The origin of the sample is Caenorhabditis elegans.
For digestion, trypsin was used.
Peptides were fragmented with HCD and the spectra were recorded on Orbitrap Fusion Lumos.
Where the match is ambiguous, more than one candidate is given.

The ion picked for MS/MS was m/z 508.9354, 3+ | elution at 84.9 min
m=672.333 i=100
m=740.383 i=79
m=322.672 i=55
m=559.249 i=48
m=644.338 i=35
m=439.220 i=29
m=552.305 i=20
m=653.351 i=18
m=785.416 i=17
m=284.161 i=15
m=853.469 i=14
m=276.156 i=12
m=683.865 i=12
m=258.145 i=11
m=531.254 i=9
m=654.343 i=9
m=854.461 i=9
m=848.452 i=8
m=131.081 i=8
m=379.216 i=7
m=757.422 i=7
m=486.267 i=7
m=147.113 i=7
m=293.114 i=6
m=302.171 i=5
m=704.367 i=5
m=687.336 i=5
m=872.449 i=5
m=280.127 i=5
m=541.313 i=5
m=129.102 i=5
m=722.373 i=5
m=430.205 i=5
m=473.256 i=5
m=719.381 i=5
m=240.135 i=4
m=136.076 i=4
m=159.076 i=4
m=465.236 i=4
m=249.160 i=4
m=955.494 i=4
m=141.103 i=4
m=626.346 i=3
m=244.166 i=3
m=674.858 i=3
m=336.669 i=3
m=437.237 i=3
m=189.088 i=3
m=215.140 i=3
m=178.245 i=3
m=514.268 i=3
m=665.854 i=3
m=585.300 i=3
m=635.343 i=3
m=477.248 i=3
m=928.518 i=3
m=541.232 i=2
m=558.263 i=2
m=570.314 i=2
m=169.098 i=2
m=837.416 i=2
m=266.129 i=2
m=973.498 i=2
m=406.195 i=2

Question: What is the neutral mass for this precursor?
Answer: Computed: 1523.784 Da. Method: (m/z − 1.00728) × 3.

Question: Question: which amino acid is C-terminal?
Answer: Lysine, K.

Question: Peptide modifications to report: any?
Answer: Nope.

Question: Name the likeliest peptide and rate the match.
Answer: SADREIISTLYEK
Posterior probability: 0.99

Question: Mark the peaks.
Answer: 147.113 [y(1)+]; 276.156 [y(2)+]; 439.220 [y(3)+]; 552.305 [y(4)+]; 653.351 [y(5)+]; 740.383 [y(6)+]; 853.469 [y(7)+]; 626.346 [y(10)++]; 683.865 [y(11)++]; 719.381 [y(12)++]; 159.076 [b(2)+]; 430.205 [b(4)+]; 559.249 [b(5)+]; 280.127 [b(5)++]; 672.333 [b(6)+]; 336.669 [b(6)++]; 785.416 [b(7)+]; 872.449 [b(8)+]; 973.498 [b(9)+]; 129.102 [y(1)-H2O+]; 258.145 [y(2)-H2O+]; 635.343 [y(5)-H2O+]; 722.373 [y(6)-H2O+]; 674.858 [y(11)-H2O++]; 541.232 [b(5)-H2O+]; 955.494 [b(9)-H2O+]; 131.081 [a(2)+]; 531.254 [a(5)+]; 644.338 [a(6)+]; 757.422 [a(7)+]; 189.088 [internal-ST]; 215.140 [internal-TL]; 284.161 [internal-IST-H2O]; 293.114 [internal-YE]; 302.171 [internal-IST]; 406.195 [internal-LYE]; 465.236 [internal-STLY]; 136.076 [Imm-Y]

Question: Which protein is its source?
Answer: Hydroxyacid-oxoacid transhydrogenase, mitochondrial (hphd-1, Q9U2M4), residues 448 to 460.

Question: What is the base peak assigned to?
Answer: m/z 672.333 is identified as b(6)+, representing the first 6 residues (SADREI), charge 1+.